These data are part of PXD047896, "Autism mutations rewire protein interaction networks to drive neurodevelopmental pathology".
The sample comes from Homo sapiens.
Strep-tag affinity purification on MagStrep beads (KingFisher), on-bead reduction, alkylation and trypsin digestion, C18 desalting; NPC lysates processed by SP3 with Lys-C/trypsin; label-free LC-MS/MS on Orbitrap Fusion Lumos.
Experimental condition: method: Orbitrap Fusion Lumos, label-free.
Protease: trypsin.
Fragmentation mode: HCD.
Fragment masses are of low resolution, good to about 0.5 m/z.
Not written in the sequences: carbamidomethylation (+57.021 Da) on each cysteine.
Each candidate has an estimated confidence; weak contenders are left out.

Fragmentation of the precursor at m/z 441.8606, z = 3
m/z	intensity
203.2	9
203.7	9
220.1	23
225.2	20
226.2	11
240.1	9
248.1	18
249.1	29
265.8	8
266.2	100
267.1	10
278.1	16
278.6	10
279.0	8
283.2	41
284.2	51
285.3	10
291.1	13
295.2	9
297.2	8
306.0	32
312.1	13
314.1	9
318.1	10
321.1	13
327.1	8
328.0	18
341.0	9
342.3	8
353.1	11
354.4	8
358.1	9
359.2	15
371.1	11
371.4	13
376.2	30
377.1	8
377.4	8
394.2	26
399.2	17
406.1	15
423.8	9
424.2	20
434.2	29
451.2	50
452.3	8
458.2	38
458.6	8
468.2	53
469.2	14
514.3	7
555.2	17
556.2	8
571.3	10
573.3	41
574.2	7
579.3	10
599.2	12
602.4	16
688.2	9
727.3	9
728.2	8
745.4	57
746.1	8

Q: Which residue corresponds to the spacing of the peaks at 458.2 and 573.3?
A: Subtraction gives 115.1, which matches the residue mass of aspartate (D) (115.0).

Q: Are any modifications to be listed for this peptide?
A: Nope.

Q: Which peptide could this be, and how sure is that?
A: HQQGQGDDSSHK (firm)

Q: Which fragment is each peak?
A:
284.2 y_2
458.2 y_4
573.3 y_5
688.2 y_6
745.4 y_7
266.2 b_2
394.2 b_3
451.2 b_4
579.3 b_5
248.1 b_2-H2O
468.2 b_9-H2O 2+
249.1 b_2-NH3 or y_7 3+
376.2 b_7 2+ or b_3-H2O
452.3 b_4 iso1
574.2 y_5 iso1

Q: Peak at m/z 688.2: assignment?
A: The annotation at m/z 688.2 is y_6, which stands for the last 6 residues (DDSSHK), charge 1+.

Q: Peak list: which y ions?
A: y2, y4, y5, y6 and y7.

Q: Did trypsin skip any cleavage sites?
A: None.